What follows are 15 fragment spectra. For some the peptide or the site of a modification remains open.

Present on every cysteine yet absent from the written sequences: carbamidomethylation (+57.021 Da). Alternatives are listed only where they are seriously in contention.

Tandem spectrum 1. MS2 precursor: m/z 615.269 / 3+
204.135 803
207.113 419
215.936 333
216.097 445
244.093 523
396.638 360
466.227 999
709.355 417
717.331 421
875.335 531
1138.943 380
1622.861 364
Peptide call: NEADRCEIM(+15.99)SGVFDGK (prob. 90%)
Calculated monoisotopic mass: 1842.7876 Da
Measured neutral mass: 1842.785 Da
Peaks accounted for: 204.135: y2, 216.097: a2, 244.093: b2, 466.227: y4, 709.355: y7, 875.335: b7

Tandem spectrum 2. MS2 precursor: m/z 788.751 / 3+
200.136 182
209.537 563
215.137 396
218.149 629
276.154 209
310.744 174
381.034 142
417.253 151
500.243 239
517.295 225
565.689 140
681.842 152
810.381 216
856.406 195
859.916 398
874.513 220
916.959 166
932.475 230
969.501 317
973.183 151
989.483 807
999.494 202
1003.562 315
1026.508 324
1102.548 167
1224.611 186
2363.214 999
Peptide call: DRLDGELGLGPTHEEVITTIAK (prob. 90%)
Calculated monoisotopic mass: 2363.2333 Da
Measured neutral mass: 2363.231 Da
Peaks accounted for: 200.136: y2-H2O, 218.149: y2, 500.243: b4, 810.381: b15 2+, 856.406: b8, 859.916: b16 2+, 874.513: y8, 969.501: b9, 1003.562: y9, 1026.508: b10, 1224.611: b12

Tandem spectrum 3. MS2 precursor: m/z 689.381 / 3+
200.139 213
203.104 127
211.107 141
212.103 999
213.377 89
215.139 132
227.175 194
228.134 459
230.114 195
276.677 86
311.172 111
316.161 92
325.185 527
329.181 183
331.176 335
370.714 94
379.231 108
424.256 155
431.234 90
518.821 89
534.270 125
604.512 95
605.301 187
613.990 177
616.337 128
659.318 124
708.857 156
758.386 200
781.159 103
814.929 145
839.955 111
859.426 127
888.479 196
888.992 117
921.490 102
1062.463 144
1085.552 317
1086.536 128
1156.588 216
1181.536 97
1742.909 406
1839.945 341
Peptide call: LIPNIVLM(+15.99)APKDEAELQR (prob. 90%)
Calculated monoisotopic mass: 2065.1242 Da
Measured neutral mass: 2065.121 Da
Peaks accounted for: 227.175: b2, 325.185: internal-IPN, 424.256: internal-PNIV, 534.270: y9-H2O 2+, 613.990: y16 3+, 616.337: y5, 708.857: y12 2+, 758.386: y13 2+, 814.929: y14 2+, 1085.552: y9, 1156.588: y10, 1742.909: y15, 1839.945: y16

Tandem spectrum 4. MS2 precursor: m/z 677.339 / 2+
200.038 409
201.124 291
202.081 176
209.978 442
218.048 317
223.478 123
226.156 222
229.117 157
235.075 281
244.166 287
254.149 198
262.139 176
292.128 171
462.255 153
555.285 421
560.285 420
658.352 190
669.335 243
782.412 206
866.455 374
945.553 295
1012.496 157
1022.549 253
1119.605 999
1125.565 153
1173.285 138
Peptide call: SM(+15.99)PGVYQLSIDK (prob. 90%)
Calculated monoisotopic mass: 1352.6646 Da
Measured neutral mass: 1352.663 Da
Peaks accounted for: 235.075: b2, 254.149: internal-PGV, 262.139: y2, 462.255: y4, 658.352: internal-PGVYQL, 866.455: y7, 1022.549: y9, 1119.605: y10

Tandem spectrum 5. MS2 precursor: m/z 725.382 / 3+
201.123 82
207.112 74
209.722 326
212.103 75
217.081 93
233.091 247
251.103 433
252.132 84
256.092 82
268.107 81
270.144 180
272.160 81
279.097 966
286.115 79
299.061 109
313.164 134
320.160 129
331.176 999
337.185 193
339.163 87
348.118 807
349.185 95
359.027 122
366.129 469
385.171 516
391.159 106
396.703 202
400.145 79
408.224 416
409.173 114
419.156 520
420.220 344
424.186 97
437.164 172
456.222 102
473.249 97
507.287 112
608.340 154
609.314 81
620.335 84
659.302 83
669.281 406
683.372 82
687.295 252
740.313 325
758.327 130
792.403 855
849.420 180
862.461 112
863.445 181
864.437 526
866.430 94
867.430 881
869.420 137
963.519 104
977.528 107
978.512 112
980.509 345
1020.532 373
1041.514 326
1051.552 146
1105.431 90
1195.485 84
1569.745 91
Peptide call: TPGGKELTDAAIGTGPVDAIYK (prob. 90%)
Calculated monoisotopic mass: 2173.1267 Da
Measured neutral mass: 2173.124 Da
Peaks accounted for: 473.249: y9-H2O 2+, 609.314: y5, 683.372: b7, 862.461: y8, 867.430: b19-H2O 2+, 963.519: y9, 1020.532: y10, 1041.514: b11

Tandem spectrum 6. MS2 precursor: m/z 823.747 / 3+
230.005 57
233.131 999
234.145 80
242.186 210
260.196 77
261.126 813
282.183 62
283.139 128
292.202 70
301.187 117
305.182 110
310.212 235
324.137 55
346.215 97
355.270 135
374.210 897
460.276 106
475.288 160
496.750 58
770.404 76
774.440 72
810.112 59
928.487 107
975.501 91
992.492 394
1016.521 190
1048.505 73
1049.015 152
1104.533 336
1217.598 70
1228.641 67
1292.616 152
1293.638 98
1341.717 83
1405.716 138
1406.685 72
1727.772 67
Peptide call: M(+15.99)IIPANINHTNLEPM(+15.99)CIGIASK (prob. 90%)
Calculated monoisotopic mass: 2468.2226 Da
Measured neutral mass: 2468.219 Da
Peaks accounted for: 233.131: a2, 234.145: y2, 261.126: b2, 282.183: internal-IPA, 283.139: internal-PAN, 305.182: y3, 310.212: b3-CH4SO, 346.215: a3, 374.210: b3, 475.288: y5, 496.750: y9 2+, 928.487: y9-CH4SO, 992.492: y9, 1217.598: b11-H2O

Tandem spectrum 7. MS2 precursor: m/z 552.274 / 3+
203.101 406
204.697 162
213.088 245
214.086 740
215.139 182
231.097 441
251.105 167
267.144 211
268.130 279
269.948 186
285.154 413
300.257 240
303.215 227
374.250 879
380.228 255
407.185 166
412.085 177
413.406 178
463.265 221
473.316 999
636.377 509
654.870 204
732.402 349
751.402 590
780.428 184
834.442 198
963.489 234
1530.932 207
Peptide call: QGVITEEM(+15.99)DYVAKR (prob. 90%)
Calculated monoisotopic mass: 1653.8032 Da
Measured neutral mass: 1653.800 Da
Peaks accounted for: 203.101: internal-TE-CO, 213.088: internal-TE-H2O, 215.139: internal-IT, 231.097: internal-TE, 267.144: b3-H2O, 268.130: b3-NH3, 285.154: b3, 303.215: y2, 374.250: y3, 380.228: b4-H2O, 473.316: y4, 636.377: y5, 751.402: y6, 834.442: y7-CH4SO, 963.489: y8-CH4SO

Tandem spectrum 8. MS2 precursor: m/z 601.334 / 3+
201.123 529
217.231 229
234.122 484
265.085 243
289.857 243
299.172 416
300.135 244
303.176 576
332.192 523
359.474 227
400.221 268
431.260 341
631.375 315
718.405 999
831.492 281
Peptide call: TVQAVIEETISTVVGQK (prob. 90%)
Calculated monoisotopic mass: 1800.9833 Da
Measured neutral mass: 1800.980 Da
Peaks accounted for: 201.123: b2, 299.172: internal-VQA, 332.192: y3, 400.221: b4, 431.260: y4, 631.375: y6, 718.405: y7, 831.492: y8

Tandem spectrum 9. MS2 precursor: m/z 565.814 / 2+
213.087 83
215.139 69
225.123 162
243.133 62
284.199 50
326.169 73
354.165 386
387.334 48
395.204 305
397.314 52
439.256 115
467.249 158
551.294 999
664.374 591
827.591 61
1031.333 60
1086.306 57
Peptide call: (-17.03)-QLEIIGVGYR (prob. 99%)
Calculated monoisotopic mass: 1129.6132 Da
Measured neutral mass: 1129.613 Da
Peaks accounted for: 215.139: internal-LE-CO, 225.123: b2, 243.133: internal-LE, 284.199: internal-IIG, 326.169: a3, 354.165: b3, 395.204: y3, 439.256: a4, 467.249: b4, 551.294: y5, 664.374: y6

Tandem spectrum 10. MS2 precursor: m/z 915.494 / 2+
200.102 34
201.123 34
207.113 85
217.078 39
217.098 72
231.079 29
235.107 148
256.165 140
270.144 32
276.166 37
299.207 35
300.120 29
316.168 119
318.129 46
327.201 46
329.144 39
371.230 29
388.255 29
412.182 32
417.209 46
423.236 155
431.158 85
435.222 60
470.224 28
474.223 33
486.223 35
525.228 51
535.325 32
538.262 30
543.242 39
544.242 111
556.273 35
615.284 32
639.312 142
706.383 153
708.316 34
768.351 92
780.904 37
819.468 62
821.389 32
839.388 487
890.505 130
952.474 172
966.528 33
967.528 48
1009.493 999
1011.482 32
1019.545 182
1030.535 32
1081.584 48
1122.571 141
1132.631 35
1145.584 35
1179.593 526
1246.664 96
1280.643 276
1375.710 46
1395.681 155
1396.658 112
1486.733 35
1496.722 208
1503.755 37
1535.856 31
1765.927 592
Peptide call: AAIAQENIEALGNFQLK (prob. 99%)
Calculated monoisotopic mass: 1828.9683 Da
Measured neutral mass: 1828.973 Da
Peaks accounted for: 256.165: b3, 299.207: a4, 327.201: b4, 371.230: y3-NH3, 388.255: y3, 535.325: y4, 706.383: y6, 819.468: y7, 890.505: y8, 1019.545: y9, 1132.631: y10, 1246.664: y11, 1375.710: y12, 1486.733: y13-NH3, 1503.755: y13

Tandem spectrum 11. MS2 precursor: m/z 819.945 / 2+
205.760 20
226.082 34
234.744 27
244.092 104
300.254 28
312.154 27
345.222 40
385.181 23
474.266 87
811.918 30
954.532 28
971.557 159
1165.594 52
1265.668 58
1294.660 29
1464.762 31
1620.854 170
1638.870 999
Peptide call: ENLPVDLIRDEVAR (prob. 90%)
Calculated monoisotopic mass: 1637.8737 Da
Measured neutral mass: 1637.875 Da
Peaks accounted for: 226.082: b2-H2O, 244.092: b2, 312.154: internal-PVD, 345.222: y3, 474.266: y4, 954.532: y8-NH3, 971.557: y8, 1265.668: y11-NH3, 1294.660: b11, 1464.762: b13, 1638.870: prec

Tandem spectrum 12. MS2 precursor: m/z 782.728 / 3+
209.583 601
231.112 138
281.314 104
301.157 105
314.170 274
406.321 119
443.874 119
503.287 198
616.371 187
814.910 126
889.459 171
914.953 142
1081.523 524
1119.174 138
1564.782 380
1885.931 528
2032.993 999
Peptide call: LAEFGTVYRYEQSGELGGLTR (prob. 90%)
Calculated monoisotopic mass: 2345.1652 Da
Measured neutral mass: 2345.162 Da
Peaks accounted for: 314.170: b3, 503.287: y5, 616.371: y6, 814.910: y14 2+, 889.459: y9, 914.953: y16 2+, 1081.523: y19 2+, 1885.931: y17, 2032.993: y18

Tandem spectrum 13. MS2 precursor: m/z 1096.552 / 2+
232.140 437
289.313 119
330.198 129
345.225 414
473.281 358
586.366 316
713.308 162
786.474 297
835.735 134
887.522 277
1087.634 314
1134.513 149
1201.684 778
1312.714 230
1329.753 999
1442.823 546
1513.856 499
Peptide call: DSNNTM(+15.99)ALQNSLTSLLQLGR (prob. 99%)
Calculated monoisotopic mass: 2191.0903 Da
Measured neutral mass: 2191.089 Da
Peaks accounted for: 232.140: y2, 345.225: y3, 473.281: y4, 586.366: y5, 786.474: y7, 887.522: y8, 1087.634: y10, 1201.684: y11, 1312.714: y12-NH3, 1329.753: y12, 1442.823: y13, 1513.856: y14

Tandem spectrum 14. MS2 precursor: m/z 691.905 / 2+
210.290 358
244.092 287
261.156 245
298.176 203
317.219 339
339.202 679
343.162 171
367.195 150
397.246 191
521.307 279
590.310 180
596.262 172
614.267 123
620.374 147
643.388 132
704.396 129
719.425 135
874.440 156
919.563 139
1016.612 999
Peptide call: (-17.03)-QVGVPSLVVFLNK (prob. 70%) or (-17.03)-QVGVPSIVVFLNK (prob. 20%)
Measured neutral mass: 1381.795 Da
Peaks accounted for for the leading candidate: 261.156: y2, 298.176: internal-PSL, 339.202: a4, 367.195: b4, 397.246: internal-VPSL, 521.307: y4, 620.374: y5, 919.563: y8, 1016.612: y9

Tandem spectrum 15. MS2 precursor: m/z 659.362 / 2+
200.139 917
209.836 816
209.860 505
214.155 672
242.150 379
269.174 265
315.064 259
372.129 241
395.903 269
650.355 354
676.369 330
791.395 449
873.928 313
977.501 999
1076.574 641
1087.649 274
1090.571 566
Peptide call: QLVSVDEPFKR (prob. 90%)
Calculated monoisotopic mass: 1316.7089 Da
Measured neutral mass: 1316.709 Da
Peaks accounted for: 214.155: a2, 242.150: b2, 650.355: prec-H2O 2+, 676.369: y5, 791.395: y6, 977.501: y8, 1076.574: y9

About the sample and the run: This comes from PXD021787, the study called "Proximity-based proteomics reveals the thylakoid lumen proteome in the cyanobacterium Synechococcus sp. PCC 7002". The study's record names Synechococcus sp. and Picosynechococcus sp. PCC 7002. Enzyme: trypsin. The experiment used Q Exactive HF-X as its mass spectrometer. Where isotope peaks gave a fragment's charge, it was converted to its singly charged m/z.